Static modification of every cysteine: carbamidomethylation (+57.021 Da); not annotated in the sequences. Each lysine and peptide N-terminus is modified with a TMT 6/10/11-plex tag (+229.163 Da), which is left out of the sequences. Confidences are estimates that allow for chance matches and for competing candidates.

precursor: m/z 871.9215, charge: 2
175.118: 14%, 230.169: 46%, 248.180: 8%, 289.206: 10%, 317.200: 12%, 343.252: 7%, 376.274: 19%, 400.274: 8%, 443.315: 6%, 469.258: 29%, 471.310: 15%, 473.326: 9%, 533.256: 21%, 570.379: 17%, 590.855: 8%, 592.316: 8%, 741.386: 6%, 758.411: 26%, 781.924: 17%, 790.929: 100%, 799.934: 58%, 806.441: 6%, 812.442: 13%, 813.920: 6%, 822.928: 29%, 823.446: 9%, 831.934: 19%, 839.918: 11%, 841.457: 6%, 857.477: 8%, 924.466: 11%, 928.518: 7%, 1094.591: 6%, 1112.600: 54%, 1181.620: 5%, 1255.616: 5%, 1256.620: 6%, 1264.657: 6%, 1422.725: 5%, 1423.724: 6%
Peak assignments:
m/z 175.12: y1
m/z 758.41: y8
m/z 857.48: y9
m/z 928.52: y10
m/z 1112.60: y12
m/z 317.20: b1
m/z 741.39: y8-NH3
m/z 1094.59: y12-H2O
m/z 1181.62: y13-H3PO4
m/z 533.26: b3-H3PO4
m/z 289.21: a1
m/z 822.93: parent-H3PO4++
m/z 839.92: parent-CH4SO++
m/z 230.17: whole tag
Best match: SM[Oxidation]S[Phospho]PSAVPSAASLGR
Confidence in the match: firm, 98%
Could also be: n/a
Mods: oxidation on M2 and phosphorylation on S3 | Calculated mass: 1741.8273 Da | Precursor error: +0.7 ppm | Intensity explained: 38% | Species: Chlamydomonas reinhardtii | Residues whose order the peaks leave open: M2-S3, P4-S5, P8-G14

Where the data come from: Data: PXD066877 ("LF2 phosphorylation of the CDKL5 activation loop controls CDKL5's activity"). The analysed material came from Chlamydomonas reinhardtii. The proteins were cleaved with trypsin. How were the ions fragmented? By HCD.